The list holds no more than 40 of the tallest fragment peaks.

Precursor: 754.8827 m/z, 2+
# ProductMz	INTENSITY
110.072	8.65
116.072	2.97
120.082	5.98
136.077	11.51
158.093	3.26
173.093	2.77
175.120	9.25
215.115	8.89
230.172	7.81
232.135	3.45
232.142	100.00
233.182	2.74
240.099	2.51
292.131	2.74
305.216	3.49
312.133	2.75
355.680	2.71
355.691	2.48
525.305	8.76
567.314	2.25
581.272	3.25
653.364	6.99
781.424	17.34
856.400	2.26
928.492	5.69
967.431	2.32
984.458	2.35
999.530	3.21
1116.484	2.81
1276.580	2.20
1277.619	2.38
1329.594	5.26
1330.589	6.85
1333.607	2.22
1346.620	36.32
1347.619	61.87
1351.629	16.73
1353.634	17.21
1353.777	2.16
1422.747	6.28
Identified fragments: 175.120 = y1+, 232.142 = y2+, 581.272 = y5+, 856.400 = y7+, 984.458 = y8+, 525.305 = b2+, 653.364 = b3+, 781.424 = b4+, 928.492 = b5+, 999.530 = b6+, 1277.619 = b8+, 158.093 = y1-NH3+, 215.115 = y2-NH3+, 967.431 = y8-NH3+, 292.131 = internal YQ, 120.082 = imm F, 136.077 = imm Y, 305.216 = tag ion
Potential peptides:
#1 [TMTpro]-GYQQFAYDGR - 0.99
Mods: a TMTpro tag on the N-terminus
Share of listed intensity explained: 50%
Cleavages seen: 7 of 9
Precursor neutral mass: 1507.751 Da
Residues the ladder does not order: G1-Y2, Y7-D8

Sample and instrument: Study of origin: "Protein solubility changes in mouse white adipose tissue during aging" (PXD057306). Material from Mus musculus was analysed. The study examines how protein solubility (the insoluble proteome) changes in mouse white adipose tissue with aging. Soluble and insoluble tissue fractions were labeled with 18-plex TMT, pooled into one mix, and analyzed as a series of basic pH reverse phase fractions. Tissue fractions run on short SDS gels, in-gel trypsin digestion, 18-plex TMT labeling, pooling, basic pH reverse phase fractionation; nano C18 90 min gradient, Q Exactive HF data-dependent HCD MS/MS. Conditions of this sample: run type: fraction series; material: white adipose tissue; fraction: basic pH reverse phase fraction 26. Digestion protease: trypsin. The mass spectrometer used was Q Exactive HF, with HCD as the fragmentation method.